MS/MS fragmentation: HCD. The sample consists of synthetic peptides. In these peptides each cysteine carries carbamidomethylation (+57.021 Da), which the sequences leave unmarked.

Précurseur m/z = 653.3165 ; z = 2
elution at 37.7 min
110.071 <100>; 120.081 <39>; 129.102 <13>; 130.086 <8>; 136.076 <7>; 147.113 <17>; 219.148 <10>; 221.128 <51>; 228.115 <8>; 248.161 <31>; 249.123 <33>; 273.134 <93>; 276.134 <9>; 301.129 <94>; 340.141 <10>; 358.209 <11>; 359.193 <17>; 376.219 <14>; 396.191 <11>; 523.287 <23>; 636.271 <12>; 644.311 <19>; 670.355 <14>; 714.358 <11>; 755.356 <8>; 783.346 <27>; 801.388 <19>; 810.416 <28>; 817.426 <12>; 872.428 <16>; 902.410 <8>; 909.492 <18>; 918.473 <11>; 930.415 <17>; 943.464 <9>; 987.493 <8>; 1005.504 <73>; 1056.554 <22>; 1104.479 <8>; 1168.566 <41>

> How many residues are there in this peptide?
10 residues in total.

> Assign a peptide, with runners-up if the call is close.
HYSTFFFQTK (0.99)

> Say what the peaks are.
ion	m/z
immonium H	110.071
immonium F	120.081
y1-H2O	129.102
y1-NH3	130.086
immonium Y	136.076
y1	147.113
int(TF-CO)	221.128
y2	248.161
int(TF)	249.123
a2	273.134
int(FQ)	276.134
b2	301.129
y3-H2O	358.209
y3-NH3	359.193
y3	376.219
int(TFF)	396.191
y4	523.287
b5	636.271
precursor-H2O 2+	644.311
y5	670.355
a6	755.356
b6	783.346
y6	817.426
y7	918.473
b7	930.415
y8-H2O	987.493
y8	1005.504
y9	1168.566

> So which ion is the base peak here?
At m/z 110.071: immonium H, corresponding to the immonium ion of histidine.

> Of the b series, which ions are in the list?
b2, b5, b6 and b7.

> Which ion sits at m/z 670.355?
The peak at m/z 670.355 is y5: the last 5 residues (FFQTK), charge 1+.

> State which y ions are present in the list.
y1, y2, y3, y4, y5, y6, y7, y8 and y9.